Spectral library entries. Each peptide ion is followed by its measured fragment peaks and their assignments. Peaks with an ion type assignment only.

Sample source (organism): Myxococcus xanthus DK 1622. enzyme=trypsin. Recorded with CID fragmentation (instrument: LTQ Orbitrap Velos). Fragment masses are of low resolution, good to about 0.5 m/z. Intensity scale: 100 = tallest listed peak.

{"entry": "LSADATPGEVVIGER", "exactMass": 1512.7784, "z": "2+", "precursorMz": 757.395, "ms2": [[361.17, 6, "y3"], [401.26, 7, "y7(2+)"], [440.29, 4, "b5-H2O"], [458.41, 4, "b5"], [474.22, 4, "y4"], [541.26, 22, "b6-H2O"], [559.38, 12, "b6"], [573.34, 6, "y5"], [638.35, 5, "b7-H2O"], [657.57, 4, "y13(2+)"], [672.49, 6, "y6"], [695.50, 7, "b8-H2O"], [748.36, 16, "prec-H2O(2+)"], [858.57, 6, "y8"], [955.56, 100, "y9"], [956.54, 30, "y9+i"], [1056.65, 18, "y10"], [1057.63, 7, "y10+i"]]}
Confidence: confident